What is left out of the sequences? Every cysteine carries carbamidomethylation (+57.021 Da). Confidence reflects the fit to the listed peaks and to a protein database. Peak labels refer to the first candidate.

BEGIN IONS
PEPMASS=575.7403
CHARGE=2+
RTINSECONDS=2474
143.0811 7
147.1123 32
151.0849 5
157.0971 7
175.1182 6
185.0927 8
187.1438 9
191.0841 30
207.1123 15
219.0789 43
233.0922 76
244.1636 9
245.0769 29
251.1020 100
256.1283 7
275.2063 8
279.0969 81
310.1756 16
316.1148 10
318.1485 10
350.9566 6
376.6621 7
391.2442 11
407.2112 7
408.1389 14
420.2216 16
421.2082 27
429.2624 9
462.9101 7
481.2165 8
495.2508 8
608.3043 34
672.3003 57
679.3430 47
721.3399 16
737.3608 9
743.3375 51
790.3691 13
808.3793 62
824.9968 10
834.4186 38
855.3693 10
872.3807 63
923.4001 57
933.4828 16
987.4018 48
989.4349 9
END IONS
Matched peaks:
147.1123	y(1)
310.1756	y(2)
672.3003	y(5)
743.3375	y(6)
872.3807	y(7)
987.4018	y(8)
279.0969	b(2)
408.1389	b(3)
420.2216	y(3)-H2O
421.2082	y(3)-NH3
608.3043	y(5)-CH4SO
679.3430	y(6)-CH4SO
808.3793	y(7)-CH4SO
251.1020	a(2)
245.0769	int. DE
316.1148	int. DEA
Possible identities:
#1 YDEASM[+15.9949]QYK (99%)
Mass error: +1.0 ppm | Bond coverage: 6 of 8 | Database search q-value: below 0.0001 | Protein match: Adventurous gliding motility protein U (B9G79_14345, A0A1Z3NB59) | Position in protein: 510-518

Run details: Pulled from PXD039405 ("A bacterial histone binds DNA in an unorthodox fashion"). Conditions of this sample: organism: Bdellovibrio bacteriovorus; material: cells; extract: whole cell extract; method: Q Exactive, HCD, 120 min gradient. Digest: trypsin. Which fragmentation method? HCD.